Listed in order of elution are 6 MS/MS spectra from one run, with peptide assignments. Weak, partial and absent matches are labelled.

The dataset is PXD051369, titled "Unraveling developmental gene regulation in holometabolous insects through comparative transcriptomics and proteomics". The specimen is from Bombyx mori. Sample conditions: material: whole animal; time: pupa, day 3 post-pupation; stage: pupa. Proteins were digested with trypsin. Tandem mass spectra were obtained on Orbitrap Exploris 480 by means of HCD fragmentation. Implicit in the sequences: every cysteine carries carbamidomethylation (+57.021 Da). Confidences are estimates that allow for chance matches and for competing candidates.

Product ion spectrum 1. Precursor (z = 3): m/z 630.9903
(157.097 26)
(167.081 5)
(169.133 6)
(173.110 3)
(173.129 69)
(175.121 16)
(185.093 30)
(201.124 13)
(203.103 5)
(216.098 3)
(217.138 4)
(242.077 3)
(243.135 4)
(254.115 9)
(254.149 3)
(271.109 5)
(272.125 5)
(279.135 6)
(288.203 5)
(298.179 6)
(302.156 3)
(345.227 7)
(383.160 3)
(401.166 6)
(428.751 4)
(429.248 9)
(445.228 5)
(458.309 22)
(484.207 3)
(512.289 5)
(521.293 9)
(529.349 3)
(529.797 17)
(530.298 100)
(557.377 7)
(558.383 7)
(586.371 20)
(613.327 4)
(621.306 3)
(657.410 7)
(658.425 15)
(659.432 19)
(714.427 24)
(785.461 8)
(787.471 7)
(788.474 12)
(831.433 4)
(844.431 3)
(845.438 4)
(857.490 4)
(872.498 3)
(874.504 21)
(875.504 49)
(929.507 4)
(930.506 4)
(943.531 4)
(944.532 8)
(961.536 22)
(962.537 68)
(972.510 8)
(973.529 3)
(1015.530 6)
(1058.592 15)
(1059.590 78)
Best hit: TTLEVSAGSDGSAGAGALAVR with an M+1 precursor (confidence 99%)
Bond coverage: 12 of 20; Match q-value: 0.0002
Identified fragments: {"175.121": "y1", "345.227": "y3", "458.309": "y4", "529.349": "y5", "586.371": "y6", "657.410": "y7", "714.427": "y8", "785.461": "y9", "872.498": "y10", "929.507": "y11", "844.431": "y19++", "203.103": "b2", "445.228": "b4", "621.306": "y15-H2O++", "185.093": "b2-H2O", "298.179": "b3-H2O", "613.327": "b6-H2O", "930.506": "y11 iso1"}

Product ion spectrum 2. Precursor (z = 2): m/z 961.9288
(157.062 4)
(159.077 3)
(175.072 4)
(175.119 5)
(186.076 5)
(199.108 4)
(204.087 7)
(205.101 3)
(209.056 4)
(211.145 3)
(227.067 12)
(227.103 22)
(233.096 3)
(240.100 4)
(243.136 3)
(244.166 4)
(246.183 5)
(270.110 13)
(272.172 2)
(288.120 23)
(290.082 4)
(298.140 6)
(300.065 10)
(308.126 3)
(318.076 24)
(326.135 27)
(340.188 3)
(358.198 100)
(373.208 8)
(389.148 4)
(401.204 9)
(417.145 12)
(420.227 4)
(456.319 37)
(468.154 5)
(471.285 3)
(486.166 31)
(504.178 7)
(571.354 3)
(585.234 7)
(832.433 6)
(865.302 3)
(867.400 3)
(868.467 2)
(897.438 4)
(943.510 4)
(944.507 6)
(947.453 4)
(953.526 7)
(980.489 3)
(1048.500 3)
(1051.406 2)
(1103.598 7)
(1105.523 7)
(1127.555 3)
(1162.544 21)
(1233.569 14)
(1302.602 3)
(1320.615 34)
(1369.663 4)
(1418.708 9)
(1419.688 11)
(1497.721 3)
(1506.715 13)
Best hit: [Acetyl]-DCVSVSAGGTDCTDPLVK (confidence 85%)
Bond coverage: 11 of 17; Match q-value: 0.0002
Identified fragments: {"246.183": "y2", "456.319": "y4", "832.433": "y7", "947.453": "y8", "1048.500": "y9", "1105.523": "y10", "1162.544": "y11", "1320.615": "y13", "1419.688": "y14", "1506.715": "y15", "318.076": "b2", "417.145": "b3", "504.178": "b4", "1302.602": "y13-H2O", "300.065": "b2-H2O", "486.166": "b4-H2O", "585.234": "b5-H2O", "290.082": "a2", "389.148": "a3", "159.077": "internal SA", "211.145": "internal PL", "373.208": "internal VSVS"}

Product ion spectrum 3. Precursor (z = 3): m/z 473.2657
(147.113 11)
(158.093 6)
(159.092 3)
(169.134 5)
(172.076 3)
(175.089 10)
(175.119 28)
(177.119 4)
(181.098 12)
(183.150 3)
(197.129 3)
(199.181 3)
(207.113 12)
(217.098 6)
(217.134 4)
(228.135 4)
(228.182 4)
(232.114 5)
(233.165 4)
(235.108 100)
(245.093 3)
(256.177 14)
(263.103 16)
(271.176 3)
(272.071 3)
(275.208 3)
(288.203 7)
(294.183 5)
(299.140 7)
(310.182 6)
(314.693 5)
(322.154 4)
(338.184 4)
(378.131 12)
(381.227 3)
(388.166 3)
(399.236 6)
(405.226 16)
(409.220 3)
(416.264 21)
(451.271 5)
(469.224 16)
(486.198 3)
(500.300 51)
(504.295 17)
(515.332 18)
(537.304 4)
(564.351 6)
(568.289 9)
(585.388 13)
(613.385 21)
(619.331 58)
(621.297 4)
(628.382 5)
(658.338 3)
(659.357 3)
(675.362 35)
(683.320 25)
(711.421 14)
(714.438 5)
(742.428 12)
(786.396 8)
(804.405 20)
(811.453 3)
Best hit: RVPFLECVQLR with an M+1 precursor (confidence 99%)
Bond coverage: 9 of 10; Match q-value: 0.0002
Identified fragments: {"175.119": "y1", "288.203": "y2", "416.264": "y3", "515.332": "y4", "675.362": "y5", "338.184": "y5++", "804.405": "y6", "256.177": "b2", "177.119": "b3++", "500.300": "b4", "613.385": "b5", "742.428": "b6", "158.093": "y1-NH3", "271.176": "y2-NH3", "399.236": "y3-NH3", "658.338": "y5-NH3", "786.396": "y6-H2O", "228.182": "a2", "585.388": "a5", "388.166": "internal CVQ"}

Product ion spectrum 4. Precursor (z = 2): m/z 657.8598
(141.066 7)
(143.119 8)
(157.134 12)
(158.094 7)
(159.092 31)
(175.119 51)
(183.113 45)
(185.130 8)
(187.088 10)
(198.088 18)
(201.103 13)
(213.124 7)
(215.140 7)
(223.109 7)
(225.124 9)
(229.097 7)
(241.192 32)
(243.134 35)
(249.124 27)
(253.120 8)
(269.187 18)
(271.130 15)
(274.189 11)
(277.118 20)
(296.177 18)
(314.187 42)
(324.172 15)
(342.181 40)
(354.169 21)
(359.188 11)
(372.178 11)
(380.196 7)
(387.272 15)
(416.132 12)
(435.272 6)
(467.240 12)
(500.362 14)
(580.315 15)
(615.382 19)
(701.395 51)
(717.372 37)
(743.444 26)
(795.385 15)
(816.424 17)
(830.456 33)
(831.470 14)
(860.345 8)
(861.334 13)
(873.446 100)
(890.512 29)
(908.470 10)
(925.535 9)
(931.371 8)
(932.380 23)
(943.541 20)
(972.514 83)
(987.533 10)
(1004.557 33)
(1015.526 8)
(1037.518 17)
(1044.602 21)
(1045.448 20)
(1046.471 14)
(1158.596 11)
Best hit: [Acetyl]-DLTLLHIYER (confidence 40%)
Identified fragments: {"175.119": "y1", "580.315": "y4", "717.372": "y5", "359.188": "y5++", "830.456": "y6", "943.541": "y7", "271.130": "b2", "372.178": "b3", "158.094": "y1-NH3", "925.535": "y7-H2O", "253.120": "b2-H2O", "354.169": "b3-H2O", "243.134": "a2"}

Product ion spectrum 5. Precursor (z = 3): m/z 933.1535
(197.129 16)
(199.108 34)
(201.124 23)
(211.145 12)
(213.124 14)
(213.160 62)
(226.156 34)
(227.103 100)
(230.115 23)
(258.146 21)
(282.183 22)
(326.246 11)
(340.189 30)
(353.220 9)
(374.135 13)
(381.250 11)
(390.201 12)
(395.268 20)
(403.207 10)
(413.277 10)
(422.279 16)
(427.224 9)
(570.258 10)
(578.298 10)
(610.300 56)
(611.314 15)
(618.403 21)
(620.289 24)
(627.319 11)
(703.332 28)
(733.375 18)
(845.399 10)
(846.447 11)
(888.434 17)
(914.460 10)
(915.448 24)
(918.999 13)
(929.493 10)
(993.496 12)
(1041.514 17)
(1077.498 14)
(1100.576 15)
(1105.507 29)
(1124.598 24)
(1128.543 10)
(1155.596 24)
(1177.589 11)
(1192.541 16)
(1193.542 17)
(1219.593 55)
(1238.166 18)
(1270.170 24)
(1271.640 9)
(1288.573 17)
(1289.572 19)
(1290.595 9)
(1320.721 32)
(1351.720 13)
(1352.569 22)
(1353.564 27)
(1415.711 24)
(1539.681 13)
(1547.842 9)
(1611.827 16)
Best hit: SAVPEISFEPKPVPVPEM[Oxidation]ILTENEK with an M+1 precursor (confidence 90%)
Bond coverage: 11 of 24; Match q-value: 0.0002
Identified fragments: {"390.201": "y3", "620.289": "y5", "733.375": "y6", "846.447": "y7", "993.496": "y8", "1219.593": "y10", "610.300": "y10++", "1415.711": "y12", "1611.827": "y14", "918.999": "y16++", "1100.576": "y19++", "1270.170": "y22++", "258.146": "b3", "929.493": "y8-CH4SO", "1105.507": "y9-NH3", "1155.596": "y10-CH4SO", "578.298": "y10-CH4SO++", "1351.720": "y12-CH4SO", "1547.842": "y14-CH4SO", "1238.166": "y22-CH4SO++", "340.189": "internal PEI", "422.279": "internal PKPV", "427.224": "internal PEIS", "570.258": "internal PVPEM[Oxidation]", "618.403": "internal PKPVPV", "703.332": "internal PEISFE"}

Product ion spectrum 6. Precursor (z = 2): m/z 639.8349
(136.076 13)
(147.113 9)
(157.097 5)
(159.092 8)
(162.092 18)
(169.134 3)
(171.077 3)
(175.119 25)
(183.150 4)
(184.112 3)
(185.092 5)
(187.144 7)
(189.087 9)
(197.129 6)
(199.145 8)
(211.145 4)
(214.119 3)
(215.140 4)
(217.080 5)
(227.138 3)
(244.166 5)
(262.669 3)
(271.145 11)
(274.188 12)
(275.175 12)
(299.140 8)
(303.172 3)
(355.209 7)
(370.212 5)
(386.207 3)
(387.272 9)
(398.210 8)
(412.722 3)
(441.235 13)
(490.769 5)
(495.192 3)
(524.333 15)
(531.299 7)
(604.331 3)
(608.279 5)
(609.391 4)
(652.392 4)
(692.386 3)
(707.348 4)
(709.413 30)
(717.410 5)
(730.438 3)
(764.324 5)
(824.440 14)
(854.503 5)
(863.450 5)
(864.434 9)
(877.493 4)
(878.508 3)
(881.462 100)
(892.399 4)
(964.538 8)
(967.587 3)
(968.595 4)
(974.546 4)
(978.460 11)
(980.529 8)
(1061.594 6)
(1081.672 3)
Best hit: SEPSFLELLDK with an M+1 precursor (confidence 65%)
Identified fragments: {"147.113": "y1", "730.438": "y6", "964.538": "y8", "1061.594": "y9", "531.299": "y9++", "217.080": "b2", "189.087": "a2"}